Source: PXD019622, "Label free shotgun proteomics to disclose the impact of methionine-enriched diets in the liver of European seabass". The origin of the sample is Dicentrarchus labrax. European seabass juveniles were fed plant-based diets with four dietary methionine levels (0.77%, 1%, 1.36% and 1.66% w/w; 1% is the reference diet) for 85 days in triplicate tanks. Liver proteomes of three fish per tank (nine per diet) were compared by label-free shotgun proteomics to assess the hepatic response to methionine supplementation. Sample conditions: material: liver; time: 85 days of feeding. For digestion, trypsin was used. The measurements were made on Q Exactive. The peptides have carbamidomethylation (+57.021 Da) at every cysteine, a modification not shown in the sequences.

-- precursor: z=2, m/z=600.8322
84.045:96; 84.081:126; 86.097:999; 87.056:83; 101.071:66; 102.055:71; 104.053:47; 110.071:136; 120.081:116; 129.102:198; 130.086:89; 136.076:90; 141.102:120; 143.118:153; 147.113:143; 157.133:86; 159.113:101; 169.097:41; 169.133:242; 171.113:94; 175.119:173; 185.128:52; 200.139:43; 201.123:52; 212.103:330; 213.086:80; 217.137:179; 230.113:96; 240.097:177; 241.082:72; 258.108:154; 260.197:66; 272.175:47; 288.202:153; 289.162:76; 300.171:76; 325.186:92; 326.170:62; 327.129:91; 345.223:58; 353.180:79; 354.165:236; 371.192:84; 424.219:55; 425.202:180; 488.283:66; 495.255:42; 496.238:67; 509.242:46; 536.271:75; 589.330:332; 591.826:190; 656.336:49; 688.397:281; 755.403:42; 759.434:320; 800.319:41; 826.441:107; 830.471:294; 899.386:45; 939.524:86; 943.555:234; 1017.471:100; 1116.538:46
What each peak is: 86.097 is imm. L/I; 589.330 is y5; 759.434 is y7; 830.471 is y8; 688.397 is y6; 354.165 is b3-17; 943.555 is y9; 591.826 is prec-18^2; 425.202 is b4-17; 240.097 is b2-18; 175.119 is y1; 258.108 is b2; 143.118 is int. AV-28; 288.202 is y2; 230.113 is a2; 84.045 is imm. E-18; 171.113 is int. AV; 157.133 is int. LA-28; 371.192 is b3; 353.180 is b3-18; 241.082 is b2-17; 102.055 is imm. E; 496.238 is b5-17; 101.071 is a1; 488.283 is y4; 424.219 is b4-18; 185.128 is int. LA; 201.123 is int. VT; 495.255 is b5-18
Peptide matches:
1) QELAAVTAELR (confidence 0.99)
PTMs: none
Elemental formula: C51H89N15O18
Explained intensity: 60%
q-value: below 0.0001
From protein: Desmoplakin a (LOC127373778, A0A8C4HWH1)
Position in protein: 1501-1511
Organism: Dicentrarchus labrax
Precursor neutral mass: 1199.650 Da